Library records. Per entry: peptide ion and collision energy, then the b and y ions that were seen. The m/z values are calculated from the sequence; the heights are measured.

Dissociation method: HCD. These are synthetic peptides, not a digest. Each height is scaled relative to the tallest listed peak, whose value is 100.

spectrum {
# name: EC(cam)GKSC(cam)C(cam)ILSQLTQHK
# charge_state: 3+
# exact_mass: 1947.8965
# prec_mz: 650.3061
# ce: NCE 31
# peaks
(147.113) 16 [y1]
(284.172) 18 [y2]
(290.081) 13 [b2]
(377.714) 4 [y6++]
(412.230) 10 [y3]
(421.230) 15 [y7++]
(441.649) 10 [b7++]
(475.197) 5 [b4]
(477.772) 12 [y8++]
(498.191) 12 [b8++]
(513.278) 38 [y4]
(626.362) 33 [y5]
(737.861) 10 [y12++]
(754.421) 19 [y6]
(830.419) 24 [y14++]
(841.453) 100 [y7]
(882.290) 16 [b7]
(910.434) 10 [y15++]
(954.537) 47 [y8]
(995.374) 13 [b8]
(1108.458) 4 [b9]
}

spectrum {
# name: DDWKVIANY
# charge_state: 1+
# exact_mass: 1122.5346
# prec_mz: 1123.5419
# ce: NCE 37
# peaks
(182.081) 2 [y1]
(231.061) 10 [b2]
(296.124) 6 [y2]
(367.161) 3 [y3]
(417.140) 51 [b3]
(545.235) 15 [b4]
(644.304) 100 [b5]
(757.388) 10 [b6]
}

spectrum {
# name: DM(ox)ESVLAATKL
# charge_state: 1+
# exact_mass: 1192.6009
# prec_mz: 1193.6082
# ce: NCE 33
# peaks
(260.197) 49 [y2]
(263.070) 70 [b2]
(361.245) 38 [y3]
(392.112) 100 [b3]
(432.282) 59 [y4]
(479.144) 81 [b4]
(503.319) 97 [y5]
(578.213) 38 [b5]
(616.403) 70 [y6]
(691.297) 39 [b6]
(715.471) 12 [y7]
(762.334) 37 [b7]
(802.503) 12 [y8]
(833.371) 21 [b8]
(931.546) 7 [y9]
(934.419) 6 [b9]
(1062.514) 2 [b10]
(1078.581) 7 [y10]
}

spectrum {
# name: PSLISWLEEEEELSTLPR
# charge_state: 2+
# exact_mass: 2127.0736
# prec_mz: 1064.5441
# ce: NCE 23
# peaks
(175.119) 16 [y1]
(272.172) 42 [y2]
(298.176) 21 [b3]
(385.256) 19 [y3]
(411.260) 21 [b4]
(498.292) 15 [b5]
(573.336) 37 [y5]
(684.372) 16 [b6]
(797.456) 20 [b7]
(926.498) 16 [b8]
(1055.541) 100 [b9]
(1202.590) 26 [y10]
(1331.633) 45 [y11]
(1444.717) 31 [y12]
(1717.828) 25 [y14]
}

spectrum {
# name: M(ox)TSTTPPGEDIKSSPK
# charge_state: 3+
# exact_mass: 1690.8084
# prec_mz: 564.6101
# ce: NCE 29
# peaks
(147.113) 2 [y1]
(166.102) 1 [y3++]
(244.166) 3 [y2]
(249.090) 17 [b2]
(273.666) 1 [y5++]
(330.208) 4 [y6++]
(331.198) 1 [y3]
(336.122) 1 [b3]
(387.721) 1 [y7++]
(418.230) 3 [y4]
(437.170) 1 [b4]
(529.280) 13 [y10++]
(546.325) 4 [y5]
(577.806) 100 [y11++]
(628.330) 9 [y12++]
(659.409) 2 [y6]
(678.854) 2 [y13++]
(722.370) 5 [y14++]
(774.436) 2 [y7]
(960.500) 4 [y9]
(1057.552) 12 [y10]
(1154.605) 8 [y11]
}

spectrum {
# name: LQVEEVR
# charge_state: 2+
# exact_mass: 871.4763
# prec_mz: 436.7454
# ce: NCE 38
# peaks
(175.119) 42 [y1]
(242.150) 30 [b2]
(274.187) 60 [y2]
(341.218) 1 [b3]
(403.230) 20 [y3]
(532.273) 41 [y4]
(631.341) 100 [y5]
(759.400) 21 [y6]
}

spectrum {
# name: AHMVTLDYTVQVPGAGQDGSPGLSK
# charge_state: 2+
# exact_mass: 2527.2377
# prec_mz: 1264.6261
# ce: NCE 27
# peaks
(209.103) 6 [b2]
(234.145) 3 [y2]
(340.144) 11 [b3]
(439.212) 12 [b4]
(501.303) 16 [y5]
(540.260) 5 [b5]
(635.325) 7 [y14++]
(645.357) 11 [y7]
(653.344) 5 [b6]
(768.371) 15 [b7]
(931.434) 12 [b8]
(945.464) 8 [y10]
(1014.478) 5 [b20++]
(1032.482) 7 [b9]
(1073.522) 3 [y12]
(1131.550) 10 [b10]
(1148.057) 3 [b23++]
(1170.575) 100 [y13]
(1259.609) 22 [b11]
(1269.643) 19 [y14]
(1358.677) 56 [b12]
(1397.702) 11 [y15]
(1496.770) 5 [y16]
(1597.818) 8 [y17]
(1760.881) 8 [y18]
(1875.908) 5 [y19]
}

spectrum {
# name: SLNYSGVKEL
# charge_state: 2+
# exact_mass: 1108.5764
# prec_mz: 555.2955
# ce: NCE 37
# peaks
(132.102) 19 [y1]
(201.123) 82 [b2]
(261.145) 3 [y2]
(315.166) 33 [b3]
(389.239) 100 [y3]
(478.230) 6 [b4]
(488.308) 7 [y4]
(545.329) 19 [y5]
(565.262) 2 [b5]
(632.361) 36 [y6]
(721.352) 1 [b7]
(795.425) 15 [y7]
(909.468) 18 [y8]
(978.489) 2 [b9]
}

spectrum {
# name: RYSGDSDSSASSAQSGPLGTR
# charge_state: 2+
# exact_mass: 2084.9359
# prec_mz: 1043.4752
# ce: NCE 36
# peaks
(175.119) 38 [y1]
(464.225) 11 [b4]
(579.252) 100 [b5]
(600.346) 14 [y6]
(687.378) 11 [y7]
(781.311) 83 [b7]
(886.474) 13 [y9]
(1060.538) 18 [y11]
(1131.575) 13 [y12]
(1271.513) 12 [b13]
(1305.639) 64 [y14]
(1507.698) 45 [y16]
}

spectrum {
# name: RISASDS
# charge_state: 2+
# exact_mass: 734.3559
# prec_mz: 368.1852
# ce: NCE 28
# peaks
(106.050) 33 [y1]
(221.077) 22 [y2]
(270.192) 8 [b2]
(357.224) 25 [b3]
(428.262) 47 [b4]
(515.294) 57 [b5]
(630.321) 100 [b6]
}

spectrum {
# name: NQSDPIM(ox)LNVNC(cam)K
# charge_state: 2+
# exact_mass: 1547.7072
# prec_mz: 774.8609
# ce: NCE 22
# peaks
(147.113) 4 [y1]
(243.109) 81 [b2]
(307.143) 12 [y2]
(330.141) 13 [b3]
(421.186) 27 [y3]
(445.168) 67 [b4]
(520.255) 12 [y4]
(542.221) 2 [b5]
(552.781) 16 [y9++]
(610.294) 4 [y10++]
(634.298) 26 [y5]
(653.810) 9 [y11++]
(655.305) 13 [b6]
(717.839) 12 [y12++]
(747.382) 22 [y6]
(802.340) 9 [b7]
(894.417) 24 [y7]
(915.424) 12 [b8]
(1007.501) 4 [y8]
(1029.467) 5 [b9]
(1104.554) 100 [y9]
(1128.535) 11 [b10]
(1219.581) 24 [y10]
(1242.578) 7 [b11]
(1306.613) 57 [y11]
(1402.609) 1 [b12]
}